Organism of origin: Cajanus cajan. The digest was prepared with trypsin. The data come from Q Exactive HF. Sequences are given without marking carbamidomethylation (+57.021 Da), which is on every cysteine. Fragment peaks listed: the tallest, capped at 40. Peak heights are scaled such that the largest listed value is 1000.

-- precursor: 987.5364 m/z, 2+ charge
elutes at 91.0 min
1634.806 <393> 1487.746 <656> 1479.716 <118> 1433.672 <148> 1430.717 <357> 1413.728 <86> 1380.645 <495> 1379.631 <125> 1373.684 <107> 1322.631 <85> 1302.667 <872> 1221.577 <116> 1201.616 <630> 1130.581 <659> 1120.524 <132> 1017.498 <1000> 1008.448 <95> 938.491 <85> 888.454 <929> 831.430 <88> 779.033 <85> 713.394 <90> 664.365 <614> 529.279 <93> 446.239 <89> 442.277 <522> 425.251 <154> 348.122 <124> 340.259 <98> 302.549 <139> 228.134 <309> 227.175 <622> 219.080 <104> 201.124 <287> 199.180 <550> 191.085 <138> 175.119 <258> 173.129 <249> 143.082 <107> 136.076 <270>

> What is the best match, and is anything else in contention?
LILFGGATAIEGGSSSAPGIR
Certainty: confident, 99%

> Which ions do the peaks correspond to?
y11+ (1017.50), y10+ (888.45), y14+ (1302.67), y12+ (1130.58), y17+ (1487.75), y13+ (1201.62), b2+ (227.18), a2+ (199.18), y4+ (442.28), y18+ (1634.81), y16+ (1430.72), y1+ (175.12), y4-NH3+ (425.25), b3+ (340.26), y9+ (831.43)

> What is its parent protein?
Serine/threonine-protein phosphatase (KK1_010779, A0A151TWV6), residues 48 to 68.

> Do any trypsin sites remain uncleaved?
None.

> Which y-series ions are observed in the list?
y1, y4, y9, y10, y11, y12, y13, y14, y16, y17 and y18.